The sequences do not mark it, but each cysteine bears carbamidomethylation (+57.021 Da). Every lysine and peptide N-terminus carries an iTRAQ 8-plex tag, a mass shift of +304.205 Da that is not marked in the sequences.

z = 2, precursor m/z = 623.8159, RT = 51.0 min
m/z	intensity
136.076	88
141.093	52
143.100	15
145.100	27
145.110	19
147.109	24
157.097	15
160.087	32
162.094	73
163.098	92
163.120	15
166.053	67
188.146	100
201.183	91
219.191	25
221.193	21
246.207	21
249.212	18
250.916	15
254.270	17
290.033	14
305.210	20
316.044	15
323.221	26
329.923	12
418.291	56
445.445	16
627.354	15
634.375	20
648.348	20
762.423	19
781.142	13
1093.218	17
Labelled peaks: 166.053 = y1 | 418.291 = b1 | 634.375 = b3 | 762.423 = b4 | 305.210 = tag ion
ID: ISEQFTAM(+15.99) (possible, 55%)
Measured neutral mass: 1245.617 Da

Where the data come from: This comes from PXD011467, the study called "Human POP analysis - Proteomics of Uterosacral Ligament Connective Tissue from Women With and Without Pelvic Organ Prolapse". The sample was sourced from Homo sapiens. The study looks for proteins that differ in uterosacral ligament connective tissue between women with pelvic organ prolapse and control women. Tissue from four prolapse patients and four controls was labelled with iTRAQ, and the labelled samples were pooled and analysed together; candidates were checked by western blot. Digested with trypsin. Note that the instrument was Q Exactive.